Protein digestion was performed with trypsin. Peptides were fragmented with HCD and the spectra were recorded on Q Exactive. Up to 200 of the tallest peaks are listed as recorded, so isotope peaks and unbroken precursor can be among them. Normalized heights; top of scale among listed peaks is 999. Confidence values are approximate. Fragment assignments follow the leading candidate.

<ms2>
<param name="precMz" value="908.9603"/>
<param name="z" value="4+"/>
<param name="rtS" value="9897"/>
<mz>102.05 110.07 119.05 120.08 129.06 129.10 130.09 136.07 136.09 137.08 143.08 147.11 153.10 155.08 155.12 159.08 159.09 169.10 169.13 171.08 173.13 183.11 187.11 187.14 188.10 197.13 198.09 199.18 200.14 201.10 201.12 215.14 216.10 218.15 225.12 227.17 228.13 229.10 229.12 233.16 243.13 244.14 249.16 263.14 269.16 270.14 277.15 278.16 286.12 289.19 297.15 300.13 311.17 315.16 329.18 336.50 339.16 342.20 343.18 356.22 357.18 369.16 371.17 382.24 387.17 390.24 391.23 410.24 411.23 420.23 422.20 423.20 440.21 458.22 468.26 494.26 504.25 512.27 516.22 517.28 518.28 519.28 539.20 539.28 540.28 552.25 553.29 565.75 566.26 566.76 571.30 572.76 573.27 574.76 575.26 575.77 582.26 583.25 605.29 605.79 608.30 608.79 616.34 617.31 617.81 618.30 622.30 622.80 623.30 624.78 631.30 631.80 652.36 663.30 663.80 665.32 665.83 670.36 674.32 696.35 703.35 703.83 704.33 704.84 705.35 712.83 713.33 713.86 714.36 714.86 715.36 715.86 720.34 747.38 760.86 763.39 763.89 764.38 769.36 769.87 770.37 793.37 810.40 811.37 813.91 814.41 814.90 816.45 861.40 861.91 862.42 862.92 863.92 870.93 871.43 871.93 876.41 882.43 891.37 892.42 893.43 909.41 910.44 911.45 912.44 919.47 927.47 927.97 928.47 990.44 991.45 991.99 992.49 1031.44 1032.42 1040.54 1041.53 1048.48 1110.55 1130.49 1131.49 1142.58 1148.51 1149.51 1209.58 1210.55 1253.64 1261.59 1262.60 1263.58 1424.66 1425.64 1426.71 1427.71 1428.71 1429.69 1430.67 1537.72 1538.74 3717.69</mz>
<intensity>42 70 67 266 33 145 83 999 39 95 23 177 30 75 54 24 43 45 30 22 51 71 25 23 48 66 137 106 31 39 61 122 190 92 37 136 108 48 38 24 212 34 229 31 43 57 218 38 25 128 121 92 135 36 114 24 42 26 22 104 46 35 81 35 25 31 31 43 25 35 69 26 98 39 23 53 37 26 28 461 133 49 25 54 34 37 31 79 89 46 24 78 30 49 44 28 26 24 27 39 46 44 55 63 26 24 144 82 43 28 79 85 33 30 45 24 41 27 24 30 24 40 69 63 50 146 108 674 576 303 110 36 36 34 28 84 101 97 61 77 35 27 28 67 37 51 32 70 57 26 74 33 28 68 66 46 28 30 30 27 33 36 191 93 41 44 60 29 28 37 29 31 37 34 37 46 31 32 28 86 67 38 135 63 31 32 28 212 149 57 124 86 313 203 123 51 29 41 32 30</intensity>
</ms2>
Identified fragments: 147.11 y1 +K, 218.15 y2 +A, 289.19 y3 +A, 420.23 y4 +M, 517.28 y5 +P, 616.34 y6 +V, 816.45 y8 +SL, 1040.54 y10 +SH, 571.30 y11^2 +T, 665.32 y13^2 +GM, 1426.71 y14 +P, 713.86 y14^2, 763.39 y15^2 +V, 813.91 y16^2 +T, 870.93 y17^2 +N, 927.47 y18^2 +L, 991.99 y19^2 +E, 861.40 b7, 990.44 b8 +E, 1148.51 b10 +GT, 574.76 b10^2, 1261.59 b11 +L, 631.30 b11^2, 1424.66 b12 +Y, 712.83 b12^2, 1537.72 b13 +L, 769.36 b13^2, 129.10 y1-H2O, 130.09 y1-NH3, 200.14 y2-H2O, 201.12 y2-NH3, 468.26 y9-H2O^2, 512.27 y10-NH3^2, 704.84 y14-H2O^2, 861.91 y17-H2O^2, 862.42 y17-NH3^2, 422.20 b7-H2O^2, 1130.49 b10-H2O, 565.75 b10-H2O^2, 566.26 b10-NH3^2, 622.30 b11-H2O^2, 703.83 b12-H2O^2, 704.33 b12-NH3^2, 760.86 b13-NH3^2, 187.11 a2, 143.08 int(AA), 155.08 int(PG), 159.08 int(GT), 169.13 int(VP-CO), 187.14 int(TL-CO), 188.10 int(NT-CO), 197.13 int(VP), 198.09 int(NT-H2O), 199.18 int(LL-CO), 201.10 int(PM-CO), 215.14 int(TL), 216.10 int(NT), 225.12 int(LE-H2O), 227.17 int(LL), 228.13 int(LN), 229.10 int(PM), 243.13 int(LE), 249.16 int(LY-CO), 277.15 int(LY), 286.12 int(PGM), 297.15 int(NTV-H2O), 300.13 int(PMA), 311.17 int(LNT-H2O), 315.16 int(NTV), 329.18 int(LNT), 356.22 int(LLE), 371.17 int(PMAA), 387.17 int(PGMT), 390.24 int(LYL), 458.22 int(ELNT), 519.28 int(YLLE), 102.05 immonium E, 110.07 immonium H, 120.08 immonium F, 136.07 immonium Y, 137.08 immonium Y isotope, 244.14 int(LE) isotope, 278.16 int(LY) isotope, 518.28 y5 isotope, 566.76 b10-NH3^2 isotope, 575.26 b10^2 isotope, 575.77 b10^2 2nd isotope, 622.80 b11-H2O^2 isotope, 623.30 b11-H2O^2 2nd isotope, 631.80 b11^2 isotope, 705.35 y14-H2O^2 isotope, 713.33 b12^2 isotope, 714.36 y14^2 isotope, 714.86 y14^2 2nd isotope, 715.36 y14^2 3rd isotope, 763.89 y15^2 isotope, 769.87 b13^2 isotope, 770.37 b13^2 2nd isotope, 814.41 y16^2 isotope, 814.90 y16^2 2nd isotope, 862.92 y17-NH3^2 isotope, 871.43 y17^2 isotope, 871.93 y17^2 2nd isotope, 927.97 y18^2 isotope, 928.47 y18^2 2nd isotope, 991.45 b8 isotope, 992.49 y19^2 isotope, 1131.49 b10-H2O isotope, 1149.51 b10 isotope, 1262.60 b11 isotope, 1427.71 y14 isotope, 1428.71 y14 2nd isotope
Candidate sequences:
  VDFLRDDEGTLYLLELNTVPGMTSHSLVPMAAK (99%)
Modifications: none; Bonds covered: 22 of 32; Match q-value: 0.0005; Precursor neutral mass: 3631.812 Da